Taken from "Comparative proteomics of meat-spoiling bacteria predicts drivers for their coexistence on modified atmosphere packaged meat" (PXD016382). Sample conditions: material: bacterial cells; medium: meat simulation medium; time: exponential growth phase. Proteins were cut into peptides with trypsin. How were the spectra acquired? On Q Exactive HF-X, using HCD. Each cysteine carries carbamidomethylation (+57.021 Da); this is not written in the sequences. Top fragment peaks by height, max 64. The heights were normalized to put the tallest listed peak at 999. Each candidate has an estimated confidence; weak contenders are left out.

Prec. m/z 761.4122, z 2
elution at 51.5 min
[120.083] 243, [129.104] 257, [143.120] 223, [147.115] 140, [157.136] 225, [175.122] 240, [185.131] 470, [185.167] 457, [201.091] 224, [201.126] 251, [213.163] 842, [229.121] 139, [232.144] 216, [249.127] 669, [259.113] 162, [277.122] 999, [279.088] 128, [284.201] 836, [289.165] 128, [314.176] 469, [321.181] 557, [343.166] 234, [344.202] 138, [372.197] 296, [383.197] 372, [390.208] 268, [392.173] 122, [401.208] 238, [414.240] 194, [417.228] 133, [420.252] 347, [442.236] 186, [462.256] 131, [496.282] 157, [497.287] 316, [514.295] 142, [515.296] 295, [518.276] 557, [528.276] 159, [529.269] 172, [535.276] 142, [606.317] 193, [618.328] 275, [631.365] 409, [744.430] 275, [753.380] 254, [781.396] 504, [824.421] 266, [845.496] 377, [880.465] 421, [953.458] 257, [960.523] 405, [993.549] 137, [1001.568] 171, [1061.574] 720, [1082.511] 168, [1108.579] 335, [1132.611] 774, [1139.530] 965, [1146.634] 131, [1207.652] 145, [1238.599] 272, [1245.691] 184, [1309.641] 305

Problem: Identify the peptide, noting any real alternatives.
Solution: EFIATDTLLTQNR
Reliability: 0.99

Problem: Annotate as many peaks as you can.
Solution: 120.083 (immonium F), 175.122 (y1), 249.127 (a2), 259.113 (b2-H2O), 277.122 (b2), 289.165 (y2), 372.197 (b3-H2O), 390.208 (b3), 401.208 (int IATD), 417.228 (y3), 518.276 (y4), 631.365 (y5), 845.496 (y7), 960.523 (y8), 1061.574 (y9), 1132.611 (y10), 1245.691 (y11)
Likely also present: VLAVGEEAYQMVGR (2+), giving 213.163 (b2), 232.144 (y2), 284.201 (b3), 462.256 (y4), 753.380 (y6), 824.421 (y7), 953.458 (y8), 1082.511 (y9), 1139.530 (y10), 1238.599 (y11), 1309.641 (y12)